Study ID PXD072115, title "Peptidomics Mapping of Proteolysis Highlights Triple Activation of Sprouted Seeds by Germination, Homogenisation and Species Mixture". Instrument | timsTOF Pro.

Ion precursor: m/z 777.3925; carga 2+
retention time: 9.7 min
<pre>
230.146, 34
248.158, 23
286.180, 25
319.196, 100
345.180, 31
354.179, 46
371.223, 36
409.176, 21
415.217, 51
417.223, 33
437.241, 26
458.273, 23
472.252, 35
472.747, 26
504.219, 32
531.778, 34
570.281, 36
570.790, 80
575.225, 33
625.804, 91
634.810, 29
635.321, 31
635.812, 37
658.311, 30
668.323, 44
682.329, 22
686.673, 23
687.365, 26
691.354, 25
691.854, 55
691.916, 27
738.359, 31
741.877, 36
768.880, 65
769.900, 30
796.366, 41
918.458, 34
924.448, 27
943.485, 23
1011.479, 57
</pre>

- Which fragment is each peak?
  y2 +TK = 248.16, y3 +A = 319.20, y6 +GYE = 668.32, y8 +QQ = 924.45, y9 +S = 1011.48, y10++ +K = 570.28, y11++ +E = 634.81, y12++ +I = 691.35, y13++ +T = 741.88, b3 +ATI = 286.18, b4 +E = 415.22, b9 = 943.49, b9++ = 472.25, y2-H2O = 230.15, y11-H2O++ = 625.80, prec-NH3++ = 768.88

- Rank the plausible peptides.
  - ATIEKSQQGYEATK (confidence 0.99)